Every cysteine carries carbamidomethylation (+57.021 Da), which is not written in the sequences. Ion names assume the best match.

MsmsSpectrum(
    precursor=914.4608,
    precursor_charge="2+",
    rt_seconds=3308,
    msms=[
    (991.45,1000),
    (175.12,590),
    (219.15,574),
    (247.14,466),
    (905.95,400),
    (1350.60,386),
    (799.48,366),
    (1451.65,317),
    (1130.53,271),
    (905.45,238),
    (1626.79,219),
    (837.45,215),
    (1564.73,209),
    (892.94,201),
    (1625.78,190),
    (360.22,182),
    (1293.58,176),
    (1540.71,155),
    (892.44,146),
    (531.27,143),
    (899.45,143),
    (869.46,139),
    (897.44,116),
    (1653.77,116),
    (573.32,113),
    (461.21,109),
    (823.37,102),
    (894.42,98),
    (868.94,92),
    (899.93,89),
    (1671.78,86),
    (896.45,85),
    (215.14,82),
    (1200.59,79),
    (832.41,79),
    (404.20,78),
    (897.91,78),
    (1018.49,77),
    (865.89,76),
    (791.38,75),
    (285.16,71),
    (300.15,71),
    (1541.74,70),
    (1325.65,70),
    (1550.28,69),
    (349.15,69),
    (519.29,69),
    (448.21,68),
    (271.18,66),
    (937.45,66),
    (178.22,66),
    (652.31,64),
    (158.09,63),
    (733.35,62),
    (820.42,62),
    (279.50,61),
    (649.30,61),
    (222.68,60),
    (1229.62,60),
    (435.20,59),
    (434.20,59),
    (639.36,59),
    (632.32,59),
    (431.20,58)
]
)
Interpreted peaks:
y1	175.12
y6	649.30
y8	823.37
y9	894.42
y10	991.45
y15^2	791.38
b2	247.14
b3	360.22
b7	837.45
b15	1540.71
b16	1653.77
y1-NH3	158.09
y2-NH3	271.18
y3-NH3	431.20
y11-NH3	1130.53
y12-NH3	1293.58
y13-NH3	1350.60
y14-NH3	1451.65
y15-NH3	1564.73
y16-NH3^2	832.41
b7-NH3	820.42
a2	219.15
p-H2O^2	905.45
p-NH3^2	905.95
internal LT	215.14
Peptide candidates:
1. FVLTGYRPASSGSGCLR | confident, 99%
Calculated mass: 1826.9098 Da; Precursor error: -1.5 ppm; Intensity explained: 61%; Cleavages seen: 8 of 16; Protein match: Progestin and adipoQ receptor family member 4 (PAQR4, Q8N4S7); Position in protein: 24-40; Measured neutral mass: 1826.907 Da; Order not fixed by the main ion series: F1-V2, T4-R7, G12-C15
Looks chimeric with: VAELEAQAASEVTPTGEK/2 at m/z 915.46, with b3 300.15, y5 531.27, y6 632.32, y10 1018.49

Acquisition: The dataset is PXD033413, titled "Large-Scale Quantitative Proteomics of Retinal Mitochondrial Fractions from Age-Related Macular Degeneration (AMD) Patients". Origin (species): Homo sapiens. Recorded for this sample: material: retinal pigment epithelium, organelle-enriched fraction; clinical group: early AMD (Minnesota Grading System stage 2). Proteolytic enzyme: trypsin. Run on Orbitrap Fusion Lumos.